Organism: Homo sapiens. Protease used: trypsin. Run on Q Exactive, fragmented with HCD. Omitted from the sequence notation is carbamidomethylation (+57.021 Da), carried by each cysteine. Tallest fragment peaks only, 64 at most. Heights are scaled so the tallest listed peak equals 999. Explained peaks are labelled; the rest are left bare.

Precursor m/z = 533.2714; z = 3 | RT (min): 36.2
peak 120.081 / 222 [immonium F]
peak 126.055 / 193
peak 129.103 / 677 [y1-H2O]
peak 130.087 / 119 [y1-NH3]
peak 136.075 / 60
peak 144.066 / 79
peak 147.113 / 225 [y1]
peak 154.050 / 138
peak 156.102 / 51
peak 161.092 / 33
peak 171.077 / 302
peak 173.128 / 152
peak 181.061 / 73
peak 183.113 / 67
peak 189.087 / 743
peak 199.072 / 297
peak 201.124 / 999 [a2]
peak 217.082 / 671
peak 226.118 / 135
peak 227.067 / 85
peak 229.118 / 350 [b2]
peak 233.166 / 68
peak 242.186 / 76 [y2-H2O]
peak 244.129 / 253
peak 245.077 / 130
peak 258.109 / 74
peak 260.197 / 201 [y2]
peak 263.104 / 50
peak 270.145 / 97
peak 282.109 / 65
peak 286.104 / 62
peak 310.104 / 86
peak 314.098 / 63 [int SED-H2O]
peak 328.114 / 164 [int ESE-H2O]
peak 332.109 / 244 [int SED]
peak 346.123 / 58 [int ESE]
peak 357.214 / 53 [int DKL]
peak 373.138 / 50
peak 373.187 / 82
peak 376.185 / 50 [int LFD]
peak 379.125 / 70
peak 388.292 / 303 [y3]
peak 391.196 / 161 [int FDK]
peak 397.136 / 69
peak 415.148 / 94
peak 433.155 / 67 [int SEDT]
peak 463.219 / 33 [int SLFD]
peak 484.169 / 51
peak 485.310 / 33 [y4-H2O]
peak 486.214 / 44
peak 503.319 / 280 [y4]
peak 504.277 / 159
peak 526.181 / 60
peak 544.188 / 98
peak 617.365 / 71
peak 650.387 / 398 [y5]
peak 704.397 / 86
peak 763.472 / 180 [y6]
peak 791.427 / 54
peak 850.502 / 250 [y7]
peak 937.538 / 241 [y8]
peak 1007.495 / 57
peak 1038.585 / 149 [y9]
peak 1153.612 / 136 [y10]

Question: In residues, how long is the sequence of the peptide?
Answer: Residues: 14.

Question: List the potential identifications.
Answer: VESEDTSSLFDKLK
Certainty: near certain

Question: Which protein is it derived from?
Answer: Hypoxia-inducible factor 1-alpha (HIF1A, Q16665), residues 378 to 391.